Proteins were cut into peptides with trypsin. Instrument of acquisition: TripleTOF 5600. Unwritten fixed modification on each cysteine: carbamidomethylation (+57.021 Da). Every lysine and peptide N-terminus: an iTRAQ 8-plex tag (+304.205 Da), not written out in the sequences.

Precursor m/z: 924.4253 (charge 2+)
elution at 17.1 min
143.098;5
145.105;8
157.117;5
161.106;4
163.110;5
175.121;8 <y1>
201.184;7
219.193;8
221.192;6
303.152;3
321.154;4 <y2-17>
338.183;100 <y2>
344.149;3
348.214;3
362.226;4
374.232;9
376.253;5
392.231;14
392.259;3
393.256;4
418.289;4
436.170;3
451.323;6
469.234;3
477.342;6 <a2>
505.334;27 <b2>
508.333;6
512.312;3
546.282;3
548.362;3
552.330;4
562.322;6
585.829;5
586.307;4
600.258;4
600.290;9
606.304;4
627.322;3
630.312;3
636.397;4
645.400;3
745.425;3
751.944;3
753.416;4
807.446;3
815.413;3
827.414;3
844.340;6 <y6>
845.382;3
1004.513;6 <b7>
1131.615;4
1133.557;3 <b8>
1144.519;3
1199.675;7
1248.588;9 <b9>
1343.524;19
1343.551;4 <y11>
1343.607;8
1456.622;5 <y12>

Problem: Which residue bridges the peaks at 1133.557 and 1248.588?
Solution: A residue mass of 115.027, that of aspartate (D), matches the observed gap of 115.031.

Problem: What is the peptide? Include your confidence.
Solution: SIPSAEDEDFN(deam)YR [99%]

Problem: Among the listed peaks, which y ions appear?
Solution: y1, y2, y6, y11 and y12.